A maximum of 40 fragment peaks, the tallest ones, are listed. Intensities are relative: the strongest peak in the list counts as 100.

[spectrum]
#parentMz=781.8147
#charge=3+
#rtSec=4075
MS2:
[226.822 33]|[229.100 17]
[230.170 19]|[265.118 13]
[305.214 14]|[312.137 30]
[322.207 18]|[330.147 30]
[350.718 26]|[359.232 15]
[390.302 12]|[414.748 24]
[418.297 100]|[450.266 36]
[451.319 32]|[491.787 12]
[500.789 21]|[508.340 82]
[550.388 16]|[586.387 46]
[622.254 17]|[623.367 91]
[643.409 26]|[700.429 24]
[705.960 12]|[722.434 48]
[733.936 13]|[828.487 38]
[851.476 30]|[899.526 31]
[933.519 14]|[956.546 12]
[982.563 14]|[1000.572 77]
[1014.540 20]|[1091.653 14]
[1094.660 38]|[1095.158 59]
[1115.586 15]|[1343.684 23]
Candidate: [TMTpro]-TEIVADK[TMTpro]TVEVVK[TMTpro] (fairly confident)
Elemental formula: C87[13C]21H186N18[15N]6O31 | Monoisotopic mass: 2342.4242 Da | Precursor mass error: -0.8 ppm | Intensity explained: 8% | Bond coverage: 4 of 12 | Neutral mass: 2342.422 Da
Peak annotations:
- y1, 451.319
- y2, 550.388
- y7^2, 705.960
- b6, 933.519
- b8^2, 733.936
- tag ion, 305.214

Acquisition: Proteolysis: trypsin. Spectrometer: Orbitrap Fusion Lumos.